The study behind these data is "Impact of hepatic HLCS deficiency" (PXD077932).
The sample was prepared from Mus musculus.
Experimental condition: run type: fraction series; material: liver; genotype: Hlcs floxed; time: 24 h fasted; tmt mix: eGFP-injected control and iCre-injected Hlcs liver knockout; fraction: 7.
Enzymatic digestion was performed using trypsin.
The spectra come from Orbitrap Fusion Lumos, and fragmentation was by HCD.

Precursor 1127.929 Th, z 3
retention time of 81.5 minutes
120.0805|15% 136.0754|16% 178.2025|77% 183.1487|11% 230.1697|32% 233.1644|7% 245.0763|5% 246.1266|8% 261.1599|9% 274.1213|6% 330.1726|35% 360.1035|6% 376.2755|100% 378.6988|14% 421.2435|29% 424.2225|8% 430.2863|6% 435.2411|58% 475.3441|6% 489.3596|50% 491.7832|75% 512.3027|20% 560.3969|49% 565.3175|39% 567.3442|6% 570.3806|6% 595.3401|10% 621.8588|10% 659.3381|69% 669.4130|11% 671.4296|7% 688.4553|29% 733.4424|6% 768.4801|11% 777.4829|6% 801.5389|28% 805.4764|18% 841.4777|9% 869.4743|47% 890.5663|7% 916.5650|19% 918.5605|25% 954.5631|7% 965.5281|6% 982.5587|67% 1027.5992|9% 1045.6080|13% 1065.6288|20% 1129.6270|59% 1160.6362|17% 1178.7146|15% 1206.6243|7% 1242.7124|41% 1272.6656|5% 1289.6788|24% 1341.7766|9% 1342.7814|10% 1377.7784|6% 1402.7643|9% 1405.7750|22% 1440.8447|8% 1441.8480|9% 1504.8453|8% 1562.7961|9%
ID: [TMT6plex]-GPQM[Oxidation]PLIFLYVVDTC[Carbamidomethyl]IEDEDLQALK[TMT6plex]
Certainty: 0.99
Modified residues: a TMT 6/10/11-plex tag on the N-terminus, oxidation on M4, carbamidomethylation on C15 and a TMT 6/10/11-plex tag on K25 | Calculated monoisotopic mass: 3380.7653 Da | Backbone bonds with an ion: 19 of 24 | Protein match: Protein transport protein Sec23A (Sec23a, Q01405) | Location: 124-148 | Protein's organism: Mus musculus | Precursor neutral mass: 3380.765 Da
Labelled peaks: y1 = 376.2755, b4 = 659.3381, b7 = 982.5587, b8 = 1129.6270, y2 = 489.3596, y3 = 560.3969, b6 = 869.4743, b9 = 1242.7124, cleaved tag = 230.1697, y4 = 688.4553, y5 = 801.5389, b7-64 = 918.5605, y9 = 1289.6788, b10 = 1405.7750, b3 = 512.3027, b8-64 = 1065.6288, y6 = 916.5650, b6-64 = 805.4764, y8 = 1160.6362, immonium Y = 136.0754, b9-64 = 1178.7146, immonium F = 120.0805, y7 = 1045.6080, b10-64 isotope = 1342.7814, b4-64 = 595.3401, b10-64 = 1341.7766, y10 = 1402.7643, b11-64 isotope = 1441.8480, y11 = 1562.7961, y7-18 = 1027.5992, a6 = 841.4777, int IF = 261.1599, int FLY = 424.2225, b11-64 = 1440.8447, int C[Carbamidomethyl]I-28 = 246.1266, b11 = 1504.8453, int IF-28 = 233.1644, a7 = 954.5631, y4-17 = 671.4296, b7-17 = 965.5281, a10 = 1377.7784, int C[Carbamidomethyl]I = 274.1213, int DED = 360.1035, int ED = 245.0763